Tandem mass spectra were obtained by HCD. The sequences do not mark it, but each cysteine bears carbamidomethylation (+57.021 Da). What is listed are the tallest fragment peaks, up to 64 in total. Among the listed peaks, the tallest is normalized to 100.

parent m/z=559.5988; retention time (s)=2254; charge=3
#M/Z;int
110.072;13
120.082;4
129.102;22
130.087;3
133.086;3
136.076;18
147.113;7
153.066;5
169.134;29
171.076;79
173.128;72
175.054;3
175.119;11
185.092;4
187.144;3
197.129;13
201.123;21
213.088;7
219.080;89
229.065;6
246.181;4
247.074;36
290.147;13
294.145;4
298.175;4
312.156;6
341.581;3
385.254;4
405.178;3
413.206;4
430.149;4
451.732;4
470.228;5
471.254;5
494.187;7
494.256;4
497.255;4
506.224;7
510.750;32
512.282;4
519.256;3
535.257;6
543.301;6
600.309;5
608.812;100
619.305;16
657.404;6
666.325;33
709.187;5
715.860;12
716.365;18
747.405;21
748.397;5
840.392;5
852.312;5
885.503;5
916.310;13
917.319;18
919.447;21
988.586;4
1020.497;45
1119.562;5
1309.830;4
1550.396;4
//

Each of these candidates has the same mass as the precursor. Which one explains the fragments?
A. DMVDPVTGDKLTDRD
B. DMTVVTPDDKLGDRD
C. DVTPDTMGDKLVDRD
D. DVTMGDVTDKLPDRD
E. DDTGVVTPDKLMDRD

It is A, DMVDPVTGDKLTDRD.

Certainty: 99%
Labelled peaks: int(PV-CO) 169.134, int(VT-CO) 173.128, int(DP-CO) 185.092, int(PV) 197.129, int(VT) 201.123, int(DP) 213.088, a2 219.080, b2-H2O 229.065, b2 247.074, y2 290.147, int(PVT) 298.175, int(VDP) 312.156, y3 405.178, int(DPVT) 413.206, int(PVTGD) 470.228, y4 506.224, y9++ 510.750, y11-NH3++ 600.309, y11++ 608.812, y5 619.305, y12++ 666.325, y13++ 715.860, y13++ iso1 716.365, y6 747.405, y8 919.447, y9 1020.497, y10 1119.562